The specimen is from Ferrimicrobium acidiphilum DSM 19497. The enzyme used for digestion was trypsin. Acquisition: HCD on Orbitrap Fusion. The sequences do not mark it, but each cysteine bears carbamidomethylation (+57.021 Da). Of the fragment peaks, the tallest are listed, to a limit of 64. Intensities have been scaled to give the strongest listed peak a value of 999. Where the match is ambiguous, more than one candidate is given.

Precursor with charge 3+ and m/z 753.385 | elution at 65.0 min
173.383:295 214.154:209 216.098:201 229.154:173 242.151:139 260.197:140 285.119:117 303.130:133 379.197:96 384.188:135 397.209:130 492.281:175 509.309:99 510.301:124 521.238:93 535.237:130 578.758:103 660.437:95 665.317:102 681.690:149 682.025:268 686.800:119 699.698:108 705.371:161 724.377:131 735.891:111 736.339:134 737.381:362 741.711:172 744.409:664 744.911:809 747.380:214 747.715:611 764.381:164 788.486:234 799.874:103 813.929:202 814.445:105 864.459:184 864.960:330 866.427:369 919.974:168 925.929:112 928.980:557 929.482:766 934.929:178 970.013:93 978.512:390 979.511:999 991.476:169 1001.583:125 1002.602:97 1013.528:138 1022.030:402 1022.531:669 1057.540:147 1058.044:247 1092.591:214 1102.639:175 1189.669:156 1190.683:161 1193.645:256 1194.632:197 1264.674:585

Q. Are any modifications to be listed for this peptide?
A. No reportable modification.

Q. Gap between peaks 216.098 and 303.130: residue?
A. Difference 87.032, in line with serine (S) (residue mass 87.032).

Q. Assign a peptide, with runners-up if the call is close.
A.
* SGASVETHYHSTGGVQLSSIIK (prob. 99%)

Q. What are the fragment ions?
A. 260.197 y2 +IK, 660.437 y6, 788.486 y7 +Q, 1001.583 y10 +GGV, 1102.639 y11 +T, 1189.669 y12 +S, 813.929 y15^2+ +HYH, 864.459 y16^2+ +T, 928.980 y17^2+ +E, 978.512 y18^2+ +V, 1022.030 y19^2+ +S, 681.690 y19^3+, 1057.540 y20^2+ +A, 705.371 y20^3+, 724.377 y21^3+ +G, 216.098 b3 +SGA, 303.130 b4 +S, 535.237 b10^2+, 578.758 b11^2+ +S, 799.874 b16^2+, 919.974 y17-H2O^2+, 970.013 y18-NH3^2+, 1013.528 y19-NH3^2+, 285.119 b4-H2O, 384.188 b5-H2O, 934.929 b19-NH3^2+, 991.476 b20-NH3^2+, 747.380 precursor-H2O^3+, 747.715 precursor-NH3^3+, 682.025 y19^3+ 13C, 864.960 y16^2+ 13C, 929.482 y17^2+ 13C, 1022.531 y19^2+ 13C, 1058.044 y20^2+ 13C